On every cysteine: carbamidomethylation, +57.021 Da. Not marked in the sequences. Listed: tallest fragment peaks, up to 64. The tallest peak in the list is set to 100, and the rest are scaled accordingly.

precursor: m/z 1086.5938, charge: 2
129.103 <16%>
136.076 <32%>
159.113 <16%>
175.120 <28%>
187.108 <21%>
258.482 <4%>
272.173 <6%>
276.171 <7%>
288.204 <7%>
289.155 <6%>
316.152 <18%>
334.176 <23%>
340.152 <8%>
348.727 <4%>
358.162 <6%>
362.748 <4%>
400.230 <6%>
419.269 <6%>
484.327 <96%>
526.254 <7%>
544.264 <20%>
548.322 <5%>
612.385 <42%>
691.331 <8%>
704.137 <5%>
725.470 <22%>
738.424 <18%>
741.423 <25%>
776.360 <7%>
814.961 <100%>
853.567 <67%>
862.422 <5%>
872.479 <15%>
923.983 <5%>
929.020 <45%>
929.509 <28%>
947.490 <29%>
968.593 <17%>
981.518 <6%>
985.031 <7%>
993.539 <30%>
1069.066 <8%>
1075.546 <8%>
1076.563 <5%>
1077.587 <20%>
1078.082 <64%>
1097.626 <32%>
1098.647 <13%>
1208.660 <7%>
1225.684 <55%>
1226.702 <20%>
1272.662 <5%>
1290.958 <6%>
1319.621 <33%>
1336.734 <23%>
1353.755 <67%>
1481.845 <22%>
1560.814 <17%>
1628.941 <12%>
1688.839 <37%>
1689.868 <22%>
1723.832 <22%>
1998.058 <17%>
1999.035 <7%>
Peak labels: 175.120 [y(1) +R], 288.204 [y(2) +L], 484.327 [y(4) +PV], 612.385 [y(5) +Q], 725.470 [y(6) +L], 853.567 [y(7) +K], 968.593 [y(8) +D], 1097.626 [y(9) +E], 1225.684 [y(10) +Q], 1353.755 [y(11) +Q], 1481.845 [y(12) +K], 741.423 [y(12)²⁺], 814.961 [y(13)²⁺ +F], 872.479 [y(14)²⁺ +D], 929.020 [y(15)²⁺ +L], 993.539 [y(16)²⁺ +E], 187.108 [b(2) +SV], 316.152 [b(3) +E], 544.264 [b(5) +LD], 691.331 [b(6) +F], 947.490 [b(8) +KQ], 1075.546 [b(9) +Q], 1319.621 [b(11) +ED], 1560.814 [b(13) +KL], 1688.839 [b(14) +Q], 1998.058 [b(17) +PVL], 1208.660 [y(10)-NH3], 1336.734 [y(11)-NH3], 985.031 [y(16)-NH3²⁺], 526.254 [b(5)-H2O], 159.113 [a(2)], 1077.587 [precursor-H2O²⁺], 1078.082 [precursor-NH3²⁺], 276.171 [int. FK], 340.152 [int. ELD-H2O], 358.162 [int. ELD]
Match: SVELDFKQQEDKLQPVLR (0.99)
Modified residues: none; Formula: C96H158N26O31; Calculated mass: 2171.1586 Da; Error: +6.6 ppm; Matched intensity: 77%; Cleavages seen: 15 of 17; Species: Homo sapiens

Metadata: The sample comes from Homo sapiens. The fragmentation method was HCD.